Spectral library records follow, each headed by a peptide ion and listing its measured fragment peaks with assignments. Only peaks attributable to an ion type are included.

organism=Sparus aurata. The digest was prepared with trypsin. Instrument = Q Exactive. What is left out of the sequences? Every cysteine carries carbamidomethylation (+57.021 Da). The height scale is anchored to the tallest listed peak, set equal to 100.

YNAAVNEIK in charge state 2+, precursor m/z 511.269
72.081  57 Imm-V
84.044  32 Imm-E-18
84.081  44 Imm-K-17
86.097  100 Imm-L/I
87.055  8 Imm-N
102.055  25 Imm-E
129.102  45 y_1-18
130.086  22 y_1-17
136.075  100 Imm-Y
147.112  33 y_1
260.195  10 y_2
261.086  9 b_2-17
278.112  15 b_2
349.148  5 b_3
503.281  5 y_4
602.349  8 y_5
673.388  12 y_6
744.420  15 y_7
858.464  6 y_8
Estimated probability: 99%

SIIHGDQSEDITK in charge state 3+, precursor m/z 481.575
101.072  10 Imm-Q
110.072  26 Imm-H
116.071  5 y_2-17^2
129.102  26 y_1-18
130.087  12 y_1-17
147.113  15 y_1
173.129  100 a_2
201.124  24 b_2
248.161  15 y_2
332.108  6 int. SED
421.254  6 int. IIHG
423.199  5 int. IHGD
476.273  9 y_4
565.259  10 y_10^2
605.317  6 y_5
621.802  7 y_11^2
692.346  8 y_6
992.452  17 y_9
Estimated probability: 99%

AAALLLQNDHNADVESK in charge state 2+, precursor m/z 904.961
129.101  26 y_1-18
143.081  31 b_2
214.117  100 b_3
234.143  51 y_2
256.164  13 int. AAL
299.206  23 a_4
327.200  68 b_4
345.176  17 y_3-18
369.248  14 int. AALL
412.290  29 a_5
440.283  66 b_5
462.254  17 y_4
685.318  26 y_12^2
741.856  15 y_13^2
762.358  26 y_7
899.412  18 y_8
1128.489  45 y_10
1239.512  28 y_11-17
1256.545  35 y_11
1352.609  19 y_12-17
1369.625  40 y_12
Estimated probability: 99%